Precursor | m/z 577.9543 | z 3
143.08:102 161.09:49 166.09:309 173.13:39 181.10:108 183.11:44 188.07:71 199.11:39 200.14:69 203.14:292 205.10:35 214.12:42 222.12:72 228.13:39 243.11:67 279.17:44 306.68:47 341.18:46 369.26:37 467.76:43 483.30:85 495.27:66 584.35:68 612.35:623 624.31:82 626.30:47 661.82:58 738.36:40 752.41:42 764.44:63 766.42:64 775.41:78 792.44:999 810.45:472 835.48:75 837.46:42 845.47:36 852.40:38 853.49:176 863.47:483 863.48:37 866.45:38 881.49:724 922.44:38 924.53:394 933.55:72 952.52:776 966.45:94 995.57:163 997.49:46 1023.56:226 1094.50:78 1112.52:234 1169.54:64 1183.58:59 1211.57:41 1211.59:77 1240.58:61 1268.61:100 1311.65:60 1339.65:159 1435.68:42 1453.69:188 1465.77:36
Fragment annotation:
166.09 y1
279.17 y2
200.14 b2
495.27 b5
624.31 b6
752.41 b7
866.45 b8
997.49 b9
1112.52 b10
1211.59 b11
1268.61 b12
1339.65 b13
1453.69 b14
183.11 b2-NH3
341.18 b4-NH3
1094.50 b10-H2O
626.30 b12-NH3++
661.82 b13-NH3++
1435.68 b14-H2O
1311.65 a13
Proposed peptides:
- KASAHEKNMDVGANIF | 0.99
Modified residues: none
Explained intensity: 20%
Bonds covered: 12 of 15
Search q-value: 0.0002
Measured neutral mass: 1730.841 Da
Order not fixed by the main ion series: K1-A2, S3-H5

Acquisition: Sampled organism(s): Caenorhabditis elegans. Recorded for this sample: strain: syp-4::ha(ie29); gfp::cosa-1(meIs8); genotype: HA-tagged SYP-4, GFP-tagged COSA-1; material: meiotic nuclei from germline; time: young adult (48 hours after L1); medium: peptone-enriched nematode growth medium with E. coli OP50; treatment: bait: anti-HA antibody (SYP-4::HA); extract: anti-HA immunoprecipitation, in-gel digestion. The proteins were cleaved with chymotrypsin.